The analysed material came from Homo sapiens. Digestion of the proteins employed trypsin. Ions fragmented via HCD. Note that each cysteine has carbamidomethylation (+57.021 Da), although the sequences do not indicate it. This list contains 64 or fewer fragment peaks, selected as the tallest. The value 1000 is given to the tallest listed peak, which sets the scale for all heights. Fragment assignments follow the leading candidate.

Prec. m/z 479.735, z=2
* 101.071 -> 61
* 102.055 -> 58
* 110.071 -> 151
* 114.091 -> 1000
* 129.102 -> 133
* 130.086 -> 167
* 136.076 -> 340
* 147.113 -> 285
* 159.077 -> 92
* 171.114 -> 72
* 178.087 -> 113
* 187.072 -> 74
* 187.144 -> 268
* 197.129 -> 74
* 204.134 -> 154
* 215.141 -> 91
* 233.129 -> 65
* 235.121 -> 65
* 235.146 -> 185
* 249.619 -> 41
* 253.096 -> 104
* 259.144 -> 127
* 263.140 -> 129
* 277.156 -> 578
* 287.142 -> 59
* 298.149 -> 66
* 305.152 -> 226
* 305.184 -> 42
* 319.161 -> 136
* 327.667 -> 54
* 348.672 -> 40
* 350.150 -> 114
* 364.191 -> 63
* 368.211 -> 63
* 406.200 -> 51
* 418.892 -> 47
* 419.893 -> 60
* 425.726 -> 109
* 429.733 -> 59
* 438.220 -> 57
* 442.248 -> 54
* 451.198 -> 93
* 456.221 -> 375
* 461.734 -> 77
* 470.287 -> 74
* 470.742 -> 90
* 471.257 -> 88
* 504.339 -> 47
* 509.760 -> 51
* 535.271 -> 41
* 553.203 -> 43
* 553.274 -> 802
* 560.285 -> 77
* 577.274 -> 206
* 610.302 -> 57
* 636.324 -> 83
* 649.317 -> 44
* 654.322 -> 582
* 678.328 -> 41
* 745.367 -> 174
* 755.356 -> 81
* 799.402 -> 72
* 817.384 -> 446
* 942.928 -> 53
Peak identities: 147.113: y(1) +K | 204.134: y(2) +G | 319.161: y(3) +D | 456.221: y(4) +H | 553.274: y(5) +P | 654.322: y(6) +T | 327.667: y(6)++ | 817.384: y(7) +Y | 305.152: b(2) +(ac)-VY | 406.200: b(3) +T | 129.102: y(1)-H2O | 130.086: y(1)-NH3 | 535.271: y(5)-H2O | 287.142: b(2)-H2O | 114.091: a(1) | 277.156: a(2) | 235.121: int(PH) | 253.096: int(HD) | 451.198: int(TPHD) | 110.071: imm(H) | 136.076: imm(Y)
Top hit: (ac)-VYTPHDGK
Reliability: 99%
Modifications: acetylation on the N-terminus
Elemental formula: C43H63N11O14
Share of listed intensity explained: 62%
Cleavages seen: 7 of 7
Protein match: Spectrin beta chain, erythrocytic (SPTB, P11277)
Stretches of unproven order: none